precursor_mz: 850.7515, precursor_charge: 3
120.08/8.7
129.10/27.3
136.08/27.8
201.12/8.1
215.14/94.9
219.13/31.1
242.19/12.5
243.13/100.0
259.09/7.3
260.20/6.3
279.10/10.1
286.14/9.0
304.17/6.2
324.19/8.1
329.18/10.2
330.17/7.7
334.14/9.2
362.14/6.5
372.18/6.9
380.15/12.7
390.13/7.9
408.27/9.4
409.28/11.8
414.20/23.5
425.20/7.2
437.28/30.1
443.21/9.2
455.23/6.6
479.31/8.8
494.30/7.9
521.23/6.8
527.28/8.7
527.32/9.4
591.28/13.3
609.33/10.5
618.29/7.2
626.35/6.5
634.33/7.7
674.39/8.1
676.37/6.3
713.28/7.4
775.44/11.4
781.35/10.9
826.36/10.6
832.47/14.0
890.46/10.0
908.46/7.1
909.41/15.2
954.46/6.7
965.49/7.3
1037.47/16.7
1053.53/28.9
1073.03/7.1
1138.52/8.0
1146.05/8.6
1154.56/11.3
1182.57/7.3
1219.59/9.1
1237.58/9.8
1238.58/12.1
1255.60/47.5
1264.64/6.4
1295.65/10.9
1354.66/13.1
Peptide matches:
  IEYDTFGELKVPNDKYYGAQTV (90%)
Modified residues: none
Elemental formula: C117H172N26O38
Monoisotopic mass: 2549.2326 Da
Precursor error: +0.0 ppm
Intensity explained: 54%
Backbone bonds with an ion: 7 of 21
Protein match: Fumarate hydratase, mitochondrial (FH, P07954)
Residues: 52-73
Residues whose order the peaks leave open: I1-E2, T5-G7, E8-K10, P12-Q20, T21-V22
Marked peaks:
  243.13 b2
  215.14 a2
  1255.60 y11
  219.13 y2
  136.08 immonium Y
  1354.66 y12
  380.15 int. YDT
  242.19 int. LK
  1238.58 y11-17
  1154.56 y20^2
  1295.65 b11
  826.36 b7
  329.18 y3-18
  279.10 int. YD
  1237.58 y11-18
  334.14 int. FGE
  120.08 immonium F
  1146.05 y20-17^2
  201.12 y2-18
  330.17 y3-17
  618.29 int. PNDKY
  1073.03 y19^2
  521.23 b4
  455.23 int. KYY
  362.14 int. YDT-18

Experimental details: Taxonomy: Homo sapiens. Recorded for this sample: clinical group: histologically normal; time: fetal; material: liver; extract: basic reversed-phase peptide fractionation; method: basic reversed-phase fractionation, LTQ Orbitrap Elite; fraction: 12. Fragment ions were generated by HCD.